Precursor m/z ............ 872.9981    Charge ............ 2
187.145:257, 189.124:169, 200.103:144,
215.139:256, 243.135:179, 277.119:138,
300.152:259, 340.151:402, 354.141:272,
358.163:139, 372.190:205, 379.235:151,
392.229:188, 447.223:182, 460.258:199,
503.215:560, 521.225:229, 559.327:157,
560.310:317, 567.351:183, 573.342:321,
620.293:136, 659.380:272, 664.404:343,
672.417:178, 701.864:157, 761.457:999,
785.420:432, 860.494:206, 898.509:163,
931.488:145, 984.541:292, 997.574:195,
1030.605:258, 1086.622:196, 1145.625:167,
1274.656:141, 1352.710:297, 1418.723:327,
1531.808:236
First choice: FELGLVPDIPPPPALVA
Probability correct: 99%
Close rivals: none
Precursor error: +0.3 ppm | Bond coverage: 8 of 16 | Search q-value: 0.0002 | Species: Saccharomyces cerevisiae | Precursor neutral mass: 1743.982 Da | Stretches of unproven order: F1-E2, L3-G4, P7-I9, P12-L15, V16-A17
Peak annotations: {"189.124": "y2", "277.119": "b2", "372.190": "b3-H2O", "379.235": "PPAL internal", "447.223": "b4", "460.258": "PPPPA internal", "560.310": "b5", "567.351": "y6", "573.342": "PPPPAL internal", "659.380": "b6", "664.404": "y7", "761.457": "y8", "984.541": "b9", "1086.622": "y11"}

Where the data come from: Sample species: Saccharomyces cerevisiae. Conditions of this sample: material: affinity pull-down eluate. Protein cleavage by trypsin. Note that the instrument was Orbitrap Fusion Lumos. Note that fragments of known charge are reported as if singly charged.